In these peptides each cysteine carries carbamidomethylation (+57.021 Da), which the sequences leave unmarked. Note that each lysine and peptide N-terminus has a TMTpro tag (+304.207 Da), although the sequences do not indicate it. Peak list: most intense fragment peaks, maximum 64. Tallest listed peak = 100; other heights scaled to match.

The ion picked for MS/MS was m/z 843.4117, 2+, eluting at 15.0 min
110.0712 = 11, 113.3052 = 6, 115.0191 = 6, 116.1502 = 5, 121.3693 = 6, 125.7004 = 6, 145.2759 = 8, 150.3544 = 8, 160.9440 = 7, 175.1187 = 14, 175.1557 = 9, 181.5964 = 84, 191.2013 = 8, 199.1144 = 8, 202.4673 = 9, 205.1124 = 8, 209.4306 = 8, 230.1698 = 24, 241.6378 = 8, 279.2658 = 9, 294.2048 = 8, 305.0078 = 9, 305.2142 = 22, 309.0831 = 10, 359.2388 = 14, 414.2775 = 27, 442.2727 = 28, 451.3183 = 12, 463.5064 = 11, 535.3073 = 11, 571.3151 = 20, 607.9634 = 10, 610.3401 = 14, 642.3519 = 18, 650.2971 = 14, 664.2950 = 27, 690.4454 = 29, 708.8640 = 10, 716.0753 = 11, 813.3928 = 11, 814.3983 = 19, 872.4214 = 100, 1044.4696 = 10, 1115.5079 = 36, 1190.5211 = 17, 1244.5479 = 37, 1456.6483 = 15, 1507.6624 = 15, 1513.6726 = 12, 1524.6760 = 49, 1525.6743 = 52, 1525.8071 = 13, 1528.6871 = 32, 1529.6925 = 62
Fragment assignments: {"110.0712": "Imm-H", "175.1187": "y1", "305.2142": "tag ion", "359.2388": "y3", "414.2775": "a1", "442.2727": "b1", "571.3151": "b2", "610.3401": "y6", "642.3519": "b3", "664.2950": "b10²⁺", "814.3983": "b5", "872.4214": "y8", "1044.4696": "y10", "1115.5079": "y11", "1190.5211": "b9", "1244.5479": "y12"}
Peptide: HEAGDMMGGHAIR
Assignment confidence: 99%
Modifications: only the fixed ones
Formula: C63[13C]7H113N21[15N]2O21S2
Precursor error: -0.6 ppm
Backbone bonds with an ion: 8 of 12
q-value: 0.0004
Protein: Cathepsin B (Ctsb, P10605)
Taxon: Mus musculus
Neutral mass: 1684.809 Da
Order taken from the database: G4-D5, A11-I12

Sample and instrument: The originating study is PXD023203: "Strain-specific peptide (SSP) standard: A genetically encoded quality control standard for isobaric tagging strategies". Organism: Mus musculus. Recorded for this sample: material: liver; mixed channels: liver from 8 mouse strains (129S1/SvImJ, A/J, C57BL/6J, CAST/EiJ, NOD/ShiLtJ, NZO/HlLtJ, PWK/PhJ, WSB/EiJ). The digesting enzyme was trypsin. MS instrument: Orbitrap Eclipse | fragmentation: HCD.